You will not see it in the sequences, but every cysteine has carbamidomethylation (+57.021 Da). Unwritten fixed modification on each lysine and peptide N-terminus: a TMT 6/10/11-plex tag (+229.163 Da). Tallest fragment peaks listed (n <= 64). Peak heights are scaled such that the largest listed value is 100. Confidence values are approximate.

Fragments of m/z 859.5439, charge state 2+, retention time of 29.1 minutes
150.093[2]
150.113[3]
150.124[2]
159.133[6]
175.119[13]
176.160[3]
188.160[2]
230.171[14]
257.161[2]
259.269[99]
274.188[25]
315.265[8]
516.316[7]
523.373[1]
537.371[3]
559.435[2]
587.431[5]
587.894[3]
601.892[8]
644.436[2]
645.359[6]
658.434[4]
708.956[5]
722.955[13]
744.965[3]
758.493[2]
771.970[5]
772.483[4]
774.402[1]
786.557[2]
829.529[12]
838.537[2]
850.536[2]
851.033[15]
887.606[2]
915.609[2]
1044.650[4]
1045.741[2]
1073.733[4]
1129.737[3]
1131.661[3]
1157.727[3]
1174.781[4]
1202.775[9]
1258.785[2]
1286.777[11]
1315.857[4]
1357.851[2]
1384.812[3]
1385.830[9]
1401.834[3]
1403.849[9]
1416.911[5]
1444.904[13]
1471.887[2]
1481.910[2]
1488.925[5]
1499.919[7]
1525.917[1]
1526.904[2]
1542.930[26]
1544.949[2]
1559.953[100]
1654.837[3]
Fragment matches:
  175.119 y1+ +R
  274.188 y2+ +V
  516.316 y4+ +IE
  645.359 y5+ +E
  774.402 y6+ +E
  1131.661 y7+ +K
  587.431 b1+ +K
  1073.733 b3+ +KE
  1202.775 b4+ +E
  601.892 b4++
  1315.857 b5+ +I
  658.434 b5++
  1444.904 b6+ +E
  722.955 b6++
  772.483 b7++ +V
  257.161 y2-NH3+
  559.435 a1+
  1045.741 a3+
  1174.781 a4+
  1416.911 a6+
  850.536 precursor-H2O++
  851.033 precursor-NH3++
  230.171 whole tag
Peptide candidates: {"KKEEIEVR": "99%"}
Modified residues: only the fixed ones; Theoretical neutral mass: 1717.0707 Da; Cleavages seen: 7 of 7; Source protein: Chaperone protein DnaK (dnaK, P17820); Residues: 499-506; Protein's organism: Bacillus subtilis

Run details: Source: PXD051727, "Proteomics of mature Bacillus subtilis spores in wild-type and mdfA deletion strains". The material is from Bacillus subtilis PY79. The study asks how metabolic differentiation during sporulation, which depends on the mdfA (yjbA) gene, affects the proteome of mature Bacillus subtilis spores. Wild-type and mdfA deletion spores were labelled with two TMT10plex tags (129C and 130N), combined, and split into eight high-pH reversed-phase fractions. The sample: strain: PY79; material: mature spores; extract: high pH reversed-phase peptide fraction; fraction: 4. enzyme=trypsin. Acquisition instrument: Orbitrap Fusion.